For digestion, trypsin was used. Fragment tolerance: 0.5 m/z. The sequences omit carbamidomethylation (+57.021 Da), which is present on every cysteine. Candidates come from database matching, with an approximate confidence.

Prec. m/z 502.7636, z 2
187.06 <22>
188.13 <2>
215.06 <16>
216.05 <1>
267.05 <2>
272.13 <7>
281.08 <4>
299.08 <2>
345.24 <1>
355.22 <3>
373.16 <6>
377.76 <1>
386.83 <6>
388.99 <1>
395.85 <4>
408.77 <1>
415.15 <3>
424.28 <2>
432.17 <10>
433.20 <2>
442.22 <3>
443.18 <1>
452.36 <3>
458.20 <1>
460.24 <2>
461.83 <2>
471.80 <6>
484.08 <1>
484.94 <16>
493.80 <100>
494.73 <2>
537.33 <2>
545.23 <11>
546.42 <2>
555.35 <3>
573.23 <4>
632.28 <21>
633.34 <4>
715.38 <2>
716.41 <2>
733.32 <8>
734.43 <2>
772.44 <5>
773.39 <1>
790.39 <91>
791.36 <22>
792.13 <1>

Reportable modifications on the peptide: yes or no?
No, none.

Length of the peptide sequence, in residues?
9 residues.

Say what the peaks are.
493.80 [prec-H2O²⁺] | 790.39 [y7] | 791.36 [y7 isotope] | 187.06 [a2] | 632.28 [y5] | 215.06 [b2] | 545.23 [y4] | 432.17 [y3] | 733.32 [y6 or b7] | 373.16 [b4] | 772.44 [y7-H2O] | 573.23 [b6] | 633.34 [y5 isotope] | 395.85 [y7²⁺] | 355.22 [b4-H2O] | 442.22 [b5-H2O] | 555.35 [b6-H2O] | 415.15 [y3-NH3] | 452.36 [y8²⁺] | 460.24 [b5] | 433.20 [y3 isotope] | 546.42 [y4 isotope] | 443.18 [b5-H2O isotope]

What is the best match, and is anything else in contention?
{"TLGTSLCPR": 0.99}